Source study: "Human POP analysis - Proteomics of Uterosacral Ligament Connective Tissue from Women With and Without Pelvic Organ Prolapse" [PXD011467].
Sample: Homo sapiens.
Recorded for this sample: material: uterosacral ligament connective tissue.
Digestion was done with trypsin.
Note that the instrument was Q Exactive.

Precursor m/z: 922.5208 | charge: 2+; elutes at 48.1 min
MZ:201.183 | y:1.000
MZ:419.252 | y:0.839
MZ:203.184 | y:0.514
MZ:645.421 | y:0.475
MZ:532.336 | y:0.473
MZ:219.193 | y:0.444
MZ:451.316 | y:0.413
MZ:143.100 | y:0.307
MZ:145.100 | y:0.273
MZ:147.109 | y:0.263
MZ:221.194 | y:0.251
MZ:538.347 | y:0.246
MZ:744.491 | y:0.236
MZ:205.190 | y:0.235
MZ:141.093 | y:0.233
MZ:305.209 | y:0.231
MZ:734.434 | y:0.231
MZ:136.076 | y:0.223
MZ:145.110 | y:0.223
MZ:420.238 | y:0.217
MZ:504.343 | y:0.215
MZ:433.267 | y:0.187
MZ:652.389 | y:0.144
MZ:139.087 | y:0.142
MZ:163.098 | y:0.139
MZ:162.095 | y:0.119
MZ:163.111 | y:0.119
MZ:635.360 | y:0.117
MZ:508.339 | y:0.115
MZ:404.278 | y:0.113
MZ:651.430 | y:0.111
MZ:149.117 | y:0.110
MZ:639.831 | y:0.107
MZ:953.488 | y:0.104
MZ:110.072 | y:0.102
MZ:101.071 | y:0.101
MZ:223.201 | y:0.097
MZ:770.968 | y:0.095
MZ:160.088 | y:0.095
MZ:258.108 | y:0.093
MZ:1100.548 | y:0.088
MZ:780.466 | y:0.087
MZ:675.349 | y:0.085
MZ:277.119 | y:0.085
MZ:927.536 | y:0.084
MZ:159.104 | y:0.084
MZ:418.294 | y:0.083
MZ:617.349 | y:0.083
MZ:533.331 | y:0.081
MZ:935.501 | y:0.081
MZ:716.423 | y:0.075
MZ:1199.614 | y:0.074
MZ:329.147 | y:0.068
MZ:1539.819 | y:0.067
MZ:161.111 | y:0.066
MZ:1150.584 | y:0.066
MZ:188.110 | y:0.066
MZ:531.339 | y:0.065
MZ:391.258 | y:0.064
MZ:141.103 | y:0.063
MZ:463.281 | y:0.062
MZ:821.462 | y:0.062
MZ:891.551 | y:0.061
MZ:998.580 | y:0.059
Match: (+304.21)-NILVFGEDGSGK(+304.21)
Confidence: confident, 99%
Mods: an iTRAQ 8-plex tag on the N-terminus and an iTRAQ 8-plex tag on K12 | Elemental formula: C68[13C]14H134N20[15N]2O25 | Monoisotopic mass: 1843.0301 Da | Source protein: Cytoplasmic dynein 1 light intermediate chain 2 (DYNC1LI2, O43237) | Protein positions: 56-67 | Taxon: Homo sapiens | Precursor neutral mass: 1843.027 Da | Order taken from the database: G6-D8, G9-S10
Peak annotations:
- b1, 419.25
- b3, 645.42
- b2, 532.34
- y1, 451.32
- b4, 744.49
- whole tag, 305.21
- a2, 504.34
- y4, 652.39
- y4-NH3, 635.36
- y2, 508.34
- y7, 953.49
- y8, 1100.55
- y9, 1199.61
- a1, 391.26
- b5, 891.55